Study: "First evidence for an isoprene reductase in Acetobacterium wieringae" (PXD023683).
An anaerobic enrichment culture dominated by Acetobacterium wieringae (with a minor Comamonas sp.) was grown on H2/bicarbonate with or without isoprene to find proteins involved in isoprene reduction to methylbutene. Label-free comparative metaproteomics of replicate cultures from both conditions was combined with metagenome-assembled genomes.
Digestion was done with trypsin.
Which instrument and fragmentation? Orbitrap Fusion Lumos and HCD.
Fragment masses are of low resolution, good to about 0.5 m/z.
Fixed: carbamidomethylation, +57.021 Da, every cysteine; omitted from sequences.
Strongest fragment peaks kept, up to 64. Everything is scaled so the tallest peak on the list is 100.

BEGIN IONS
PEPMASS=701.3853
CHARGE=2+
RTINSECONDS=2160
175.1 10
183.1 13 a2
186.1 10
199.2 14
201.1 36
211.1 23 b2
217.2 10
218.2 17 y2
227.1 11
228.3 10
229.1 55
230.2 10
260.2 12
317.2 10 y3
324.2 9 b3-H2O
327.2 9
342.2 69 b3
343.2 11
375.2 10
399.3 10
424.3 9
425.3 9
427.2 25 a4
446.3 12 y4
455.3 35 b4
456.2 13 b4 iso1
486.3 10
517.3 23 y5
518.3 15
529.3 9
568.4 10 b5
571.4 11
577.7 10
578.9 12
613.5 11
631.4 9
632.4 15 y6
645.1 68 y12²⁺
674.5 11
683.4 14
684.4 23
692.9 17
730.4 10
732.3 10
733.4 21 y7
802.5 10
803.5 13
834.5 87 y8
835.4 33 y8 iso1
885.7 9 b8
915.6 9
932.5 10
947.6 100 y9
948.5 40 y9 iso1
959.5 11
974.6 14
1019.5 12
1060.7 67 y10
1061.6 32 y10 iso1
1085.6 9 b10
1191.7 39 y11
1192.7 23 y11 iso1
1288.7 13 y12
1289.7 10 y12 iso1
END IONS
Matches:
#1 IPMIITTDAEVAK [very strong]
PTMs: none
Elemental formula: C62H108N14O20S
Precursor error: -1.8 ppm
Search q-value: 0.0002